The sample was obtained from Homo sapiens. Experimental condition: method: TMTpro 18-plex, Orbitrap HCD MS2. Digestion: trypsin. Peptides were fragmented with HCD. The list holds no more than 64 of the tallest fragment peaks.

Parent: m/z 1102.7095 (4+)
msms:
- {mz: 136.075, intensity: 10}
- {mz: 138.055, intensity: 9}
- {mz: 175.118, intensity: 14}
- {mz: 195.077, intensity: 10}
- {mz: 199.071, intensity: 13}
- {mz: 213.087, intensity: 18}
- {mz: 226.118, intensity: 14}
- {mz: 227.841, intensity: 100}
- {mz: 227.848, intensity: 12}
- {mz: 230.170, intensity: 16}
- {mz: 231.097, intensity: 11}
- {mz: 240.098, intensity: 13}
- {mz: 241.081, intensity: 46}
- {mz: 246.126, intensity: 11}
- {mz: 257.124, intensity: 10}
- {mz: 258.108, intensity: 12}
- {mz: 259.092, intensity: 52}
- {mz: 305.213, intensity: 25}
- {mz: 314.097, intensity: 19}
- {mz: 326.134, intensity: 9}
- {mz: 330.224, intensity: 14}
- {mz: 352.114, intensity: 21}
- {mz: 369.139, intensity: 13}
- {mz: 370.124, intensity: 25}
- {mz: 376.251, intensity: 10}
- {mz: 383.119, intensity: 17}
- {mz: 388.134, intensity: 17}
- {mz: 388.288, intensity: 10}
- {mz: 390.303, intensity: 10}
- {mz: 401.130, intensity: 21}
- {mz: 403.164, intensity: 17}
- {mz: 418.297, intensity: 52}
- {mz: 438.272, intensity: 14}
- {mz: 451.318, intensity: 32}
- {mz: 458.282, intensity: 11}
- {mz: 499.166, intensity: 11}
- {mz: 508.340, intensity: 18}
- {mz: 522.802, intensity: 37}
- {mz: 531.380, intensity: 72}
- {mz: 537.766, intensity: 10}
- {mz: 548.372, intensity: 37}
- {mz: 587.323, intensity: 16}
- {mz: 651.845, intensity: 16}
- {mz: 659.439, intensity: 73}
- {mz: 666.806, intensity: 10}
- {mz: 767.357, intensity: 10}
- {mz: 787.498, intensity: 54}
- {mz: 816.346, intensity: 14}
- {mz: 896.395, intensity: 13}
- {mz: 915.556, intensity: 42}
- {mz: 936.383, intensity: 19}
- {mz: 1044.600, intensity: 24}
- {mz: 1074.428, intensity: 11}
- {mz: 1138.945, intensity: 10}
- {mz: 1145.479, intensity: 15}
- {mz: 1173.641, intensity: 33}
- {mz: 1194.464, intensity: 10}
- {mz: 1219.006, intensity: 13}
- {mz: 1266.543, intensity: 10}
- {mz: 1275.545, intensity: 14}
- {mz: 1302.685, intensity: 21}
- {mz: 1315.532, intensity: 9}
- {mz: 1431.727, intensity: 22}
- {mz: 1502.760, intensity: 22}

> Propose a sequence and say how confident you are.
[TMTpro]-LLQQQEEEEAC[Carbamidomethyl]LEEEEEEEDS[Phospho]DEEDQRS[Phospho]GK[TMTpro], high, 99%

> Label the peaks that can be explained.
- whole tag, 305.213
- internal EEE-H2O, 370.124
- internal EEE, 388.134
- a1, 390.303
- internal C[Carbamidomethyl]LE, 403.164
- b1, 418.297
- y1, 451.318
- y2, 508.340
- b2, 531.380
- y6²⁺, 537.766
- b3, 659.439
- y8²⁺, 666.806
- b4, 787.498
- y11-H3PO4²⁺, 816.346
- b5, 915.556
- b6, 1044.600
- y15-H3PO4²⁺, 1074.428
- y16-H3PO4²⁺, 1138.945
- b7, 1173.641
- b8, 1302.685
- b9, 1431.727
- b10, 1502.760

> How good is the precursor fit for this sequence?
By calculation the m/z is 1102.7143, which means an error of -4.3 ppm.

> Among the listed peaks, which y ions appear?
y1, y2, y6 and y8.

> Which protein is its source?
Coiled-coil domain-containing protein 97 (CCDC97, Q96F63), residues 237 to 266.

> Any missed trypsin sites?
missed=1; after R27.